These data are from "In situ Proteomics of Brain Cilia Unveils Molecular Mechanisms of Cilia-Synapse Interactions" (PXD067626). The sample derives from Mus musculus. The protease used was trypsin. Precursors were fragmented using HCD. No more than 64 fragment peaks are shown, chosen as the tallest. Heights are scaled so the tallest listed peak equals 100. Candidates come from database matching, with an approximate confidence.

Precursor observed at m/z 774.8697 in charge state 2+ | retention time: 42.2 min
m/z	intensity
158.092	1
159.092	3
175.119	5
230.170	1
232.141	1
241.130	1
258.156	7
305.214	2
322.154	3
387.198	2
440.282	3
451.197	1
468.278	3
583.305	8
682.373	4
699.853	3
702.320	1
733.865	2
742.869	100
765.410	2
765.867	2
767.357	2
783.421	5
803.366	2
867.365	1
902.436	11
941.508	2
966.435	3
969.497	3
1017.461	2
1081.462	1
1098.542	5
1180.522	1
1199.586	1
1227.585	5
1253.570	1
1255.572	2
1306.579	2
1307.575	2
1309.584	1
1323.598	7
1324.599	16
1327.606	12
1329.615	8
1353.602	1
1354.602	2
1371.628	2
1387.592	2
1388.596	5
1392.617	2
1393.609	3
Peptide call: [+304.2071]-YDVTWEEM[+15.9949]R [firm, 99%]
Modifications: a TMTpro tag on the N-terminus and oxidation on M8; Matched intensity: 70%; Bonds covered: 8 of 8; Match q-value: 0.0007; Protein: ER membrane protein complex subunit 2 (Emc2, Q9CRD2); Position in protein: 8-16; Taxon: Mus musculus; Measured neutral mass: 1547.725 Da
Fragment ions: {"158.092": "y1-NH3", "159.092": "imm. W", "175.119": "y1", "258.156": "y2-CH4SO", "305.214": "cleaved tag", "322.154": "y2", "387.198": "y3-CH4SO", "440.282": "a1", "451.197": "y3", "468.278": "b1", "583.305": "b2", "682.373": "b3", "702.320": "y5-CH4SO", "742.869": "p-CH4SO++", "765.410": "b4-H2O", "765.867": "p-H2O++", "783.421": "b4", "803.366": "y6-CH4SO", "867.365": "y6", "902.436": "y7-CH4SO", "941.508": "a5", "966.435": "y7", "969.497": "b5", "1017.461": "y8-CH4SO", "1081.462": "y8", "1098.542": "b6", "1199.586": "a7", "1227.585": "b7"}